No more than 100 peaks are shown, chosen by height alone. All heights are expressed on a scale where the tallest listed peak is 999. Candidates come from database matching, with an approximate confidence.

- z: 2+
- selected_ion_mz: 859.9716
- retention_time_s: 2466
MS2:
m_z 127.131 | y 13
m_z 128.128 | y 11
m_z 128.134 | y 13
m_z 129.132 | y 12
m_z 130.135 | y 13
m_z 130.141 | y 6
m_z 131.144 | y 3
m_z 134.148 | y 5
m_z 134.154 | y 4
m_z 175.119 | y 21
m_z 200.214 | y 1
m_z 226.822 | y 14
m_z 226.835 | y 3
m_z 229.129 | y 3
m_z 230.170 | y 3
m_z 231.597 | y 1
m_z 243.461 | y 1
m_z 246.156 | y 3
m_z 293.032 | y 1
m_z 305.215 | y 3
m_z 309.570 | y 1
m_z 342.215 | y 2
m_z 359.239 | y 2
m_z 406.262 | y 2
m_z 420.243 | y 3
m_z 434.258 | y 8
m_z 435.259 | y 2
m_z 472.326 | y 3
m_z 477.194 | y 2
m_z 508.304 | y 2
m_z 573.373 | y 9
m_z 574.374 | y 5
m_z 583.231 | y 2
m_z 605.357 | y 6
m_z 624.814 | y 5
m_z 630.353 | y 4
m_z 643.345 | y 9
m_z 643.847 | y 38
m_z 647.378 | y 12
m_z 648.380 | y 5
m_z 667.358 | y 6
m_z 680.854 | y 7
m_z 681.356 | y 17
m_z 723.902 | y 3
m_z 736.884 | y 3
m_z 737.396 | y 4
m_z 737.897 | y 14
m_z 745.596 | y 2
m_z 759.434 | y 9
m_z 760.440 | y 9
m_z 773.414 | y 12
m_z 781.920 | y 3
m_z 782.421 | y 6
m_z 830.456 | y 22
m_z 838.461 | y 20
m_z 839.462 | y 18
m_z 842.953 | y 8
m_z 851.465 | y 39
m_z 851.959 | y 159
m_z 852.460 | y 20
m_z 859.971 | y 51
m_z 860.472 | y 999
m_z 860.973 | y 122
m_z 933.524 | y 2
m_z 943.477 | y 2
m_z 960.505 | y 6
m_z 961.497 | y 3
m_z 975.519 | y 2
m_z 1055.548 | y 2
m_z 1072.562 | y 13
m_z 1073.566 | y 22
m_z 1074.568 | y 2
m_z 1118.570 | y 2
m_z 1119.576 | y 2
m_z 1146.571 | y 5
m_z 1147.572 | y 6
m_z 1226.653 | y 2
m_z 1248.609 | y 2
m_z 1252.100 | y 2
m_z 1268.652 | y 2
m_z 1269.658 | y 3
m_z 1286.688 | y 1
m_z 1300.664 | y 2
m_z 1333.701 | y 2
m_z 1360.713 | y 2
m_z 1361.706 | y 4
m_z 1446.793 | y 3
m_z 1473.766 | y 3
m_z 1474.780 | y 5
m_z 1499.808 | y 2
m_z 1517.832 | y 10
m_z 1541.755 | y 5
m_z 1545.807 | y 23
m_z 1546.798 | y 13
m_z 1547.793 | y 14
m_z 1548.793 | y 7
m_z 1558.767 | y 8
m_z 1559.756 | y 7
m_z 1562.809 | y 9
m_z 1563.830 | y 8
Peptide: [+304.2071]-EGRPSEGETLIAR
P(correct): 99%
Precursor mass error: +0.2 ppm | Share of listed intensity explained: 17% | Bonds covered: 9 of 12 | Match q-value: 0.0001 | Precursor neutral mass: 1717.929 Da
Identified fragments: prec²⁺ (859.971), prec-NH3²⁺ (851.465), y1 (175.119), tag reporter (130.135), tag reporter (127.131), y10 (1072.562), tag reporter (128.134), b3 (647.378), tag reporter (129.132), tag reporter (128.128), y7 (759.434), y12²⁺ (643.345), y5 (573.373), y7 iso1 (760.440), b1 (434.258), b10²⁺ (680.854), tag reporter (130.141), b6 (960.505), b8 iso1 (1147.572), y5 iso1 (574.374), b8 (1146.571), tag reporter (134.148), b3 iso1 (648.380), b11²⁺ (737.396), tag reporter (134.154), b3-NH3 (630.353), tag reporter (131.144), y2 (246.156), whole tag (305.215), y12-NH3 iso1 (1269.658), y2-NH3 (229.129), y4 (472.326), a8 iso1 (1119.576), y3 (359.239), a8 (1118.570), b10 (1360.713), a1 (406.262), y12-NH3 (1268.652), b1 iso1 (435.259), y3-NH3 (342.215), y9 (975.519), b6-NH3 (943.477)

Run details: Protease: trypsin. Acquisition was done on Orbitrap Fusion Lumos.